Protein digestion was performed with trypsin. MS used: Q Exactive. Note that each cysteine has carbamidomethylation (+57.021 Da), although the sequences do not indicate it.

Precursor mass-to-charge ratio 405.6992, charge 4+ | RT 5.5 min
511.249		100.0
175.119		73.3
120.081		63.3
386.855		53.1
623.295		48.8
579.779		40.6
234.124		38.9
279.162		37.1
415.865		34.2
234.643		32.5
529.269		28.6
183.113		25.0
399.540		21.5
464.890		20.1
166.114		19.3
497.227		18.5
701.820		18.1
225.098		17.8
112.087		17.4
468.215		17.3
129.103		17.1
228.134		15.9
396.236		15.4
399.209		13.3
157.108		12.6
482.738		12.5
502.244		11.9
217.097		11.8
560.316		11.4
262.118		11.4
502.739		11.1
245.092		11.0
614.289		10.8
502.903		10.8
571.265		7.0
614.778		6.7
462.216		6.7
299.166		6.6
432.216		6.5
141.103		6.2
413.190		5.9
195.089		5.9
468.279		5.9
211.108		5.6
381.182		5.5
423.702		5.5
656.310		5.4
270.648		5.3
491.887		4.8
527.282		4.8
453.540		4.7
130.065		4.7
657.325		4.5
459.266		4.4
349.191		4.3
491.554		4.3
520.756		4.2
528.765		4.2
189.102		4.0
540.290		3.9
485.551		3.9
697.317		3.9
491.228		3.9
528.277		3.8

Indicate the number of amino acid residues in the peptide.
A total of 13 residues.

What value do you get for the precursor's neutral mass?
By the relation M = (m/z − 1.00728) × 4, M is 1618.768 Da.

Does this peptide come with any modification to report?
No, none.

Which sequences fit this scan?
LNFSHGTHEEHRR
Reliability: 99%

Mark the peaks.
R-NH3 immonium 112.087
F immonium 120.081
y_1-H2O 157.108
y_2++ 166.114
y_1 175.119
internal HG 195.089
b_2-NH3 211.108
internal SH 225.098
b_2 228.134
internal NF-CO 234.124
y_3++ 234.643
internal NF 262.118
y_4++ 299.166
y_9+++ 386.855
y_10+++ 415.865
y_6-NH3++ 423.702
y_6++ 432.216
y_11+++ 464.890
y_3 468.279
y_7++ 482.738
y_8-H2O++ 502.244
y_8-NH3++ 502.739
y_12+++ 502.903
y_8++ 511.249
y_9-NH3++ 571.265
y_9++ 579.779
y_10-H2O++ 614.289
y_10-NH3++ 614.778
y_10++ 623.295
b_6 656.310